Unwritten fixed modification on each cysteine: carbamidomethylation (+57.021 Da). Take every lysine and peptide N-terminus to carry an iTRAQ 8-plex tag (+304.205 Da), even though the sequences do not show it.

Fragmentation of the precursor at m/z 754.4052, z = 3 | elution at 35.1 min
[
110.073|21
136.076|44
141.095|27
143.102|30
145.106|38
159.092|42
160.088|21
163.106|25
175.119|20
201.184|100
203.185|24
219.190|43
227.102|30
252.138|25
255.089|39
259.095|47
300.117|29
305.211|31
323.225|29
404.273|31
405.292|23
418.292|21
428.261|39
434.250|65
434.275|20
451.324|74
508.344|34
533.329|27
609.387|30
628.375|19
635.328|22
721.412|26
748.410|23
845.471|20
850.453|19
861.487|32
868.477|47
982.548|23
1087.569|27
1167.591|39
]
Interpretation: EVTSFPSDVVTWTGK, probability 99%
Modifications: only the fixed ones; Molecular formula: C89[13C]14H161N23[15N]2O31; Error: -11.6 ppm; Cleavages seen: 8 of 14
Annotated peaks: y1 (451.324), y2 (508.344), y3 (609.387), b1 (434.250), b2 (533.329), b4 (721.412), b5 (868.477), b8 (1167.591), b5-H2O (850.453), prec-H2O+++ (748.410), imm W (159.092)

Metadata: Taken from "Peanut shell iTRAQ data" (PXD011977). Sample from Arachis hypogaea. Sample details: run type: fraction series; material: shell; extract: high-pH reversed-phase peptide fraction; itraq channels: mixed treatment conditions. The proteins had been digested by trypsin. Spectra from TripleTOF 5600.